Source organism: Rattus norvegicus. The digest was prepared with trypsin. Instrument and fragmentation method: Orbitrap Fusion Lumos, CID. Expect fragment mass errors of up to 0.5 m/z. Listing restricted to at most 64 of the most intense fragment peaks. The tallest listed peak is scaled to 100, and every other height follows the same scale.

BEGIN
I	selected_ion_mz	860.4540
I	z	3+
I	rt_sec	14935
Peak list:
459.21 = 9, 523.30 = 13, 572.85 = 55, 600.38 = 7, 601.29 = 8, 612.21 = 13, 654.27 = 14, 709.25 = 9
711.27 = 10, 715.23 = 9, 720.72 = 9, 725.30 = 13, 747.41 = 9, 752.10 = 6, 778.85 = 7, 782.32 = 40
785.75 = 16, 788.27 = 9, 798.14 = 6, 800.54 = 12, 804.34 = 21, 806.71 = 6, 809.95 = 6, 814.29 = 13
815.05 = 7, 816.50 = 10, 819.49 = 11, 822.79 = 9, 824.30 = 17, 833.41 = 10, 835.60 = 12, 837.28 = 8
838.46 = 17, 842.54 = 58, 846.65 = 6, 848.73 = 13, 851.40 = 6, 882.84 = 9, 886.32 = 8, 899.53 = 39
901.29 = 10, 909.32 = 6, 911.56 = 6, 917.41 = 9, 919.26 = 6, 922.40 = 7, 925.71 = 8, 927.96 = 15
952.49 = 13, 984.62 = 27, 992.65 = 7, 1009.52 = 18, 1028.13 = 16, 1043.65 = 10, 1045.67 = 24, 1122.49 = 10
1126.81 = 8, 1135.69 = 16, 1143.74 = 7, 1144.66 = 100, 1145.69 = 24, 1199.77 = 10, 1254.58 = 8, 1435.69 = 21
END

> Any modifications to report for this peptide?
Yes, a TMT 6/10/11-plex tag on the N-terminus.

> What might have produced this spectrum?
[TMT6plex]-ELGAFGLQVPSELGGLGLSNTQY
Probability correct: 0.99
Close rivals: nothing close

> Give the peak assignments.
612.21 (y5) | 725.30 (y6) | 782.32 (y7) | 952.49 (y9) | 1009.52 (y10) | 1122.49 (y11) | 1435.69 (y14) | 600.38 (b4) | 747.41 (b5) | 804.34 (b6) | 1045.67 (b8) | 1144.66 (b9) | 572.85 (b9^2) | 814.29 (b14^2) | 927.96 (b17^2) | 984.62 (b18^2) | 1028.13 (b19^2) | 1135.69 (b21^2) | 1199.77 (b22^2) | 899.53 (b16^2 or b7-H2O) | 1145.69 (b9 13C)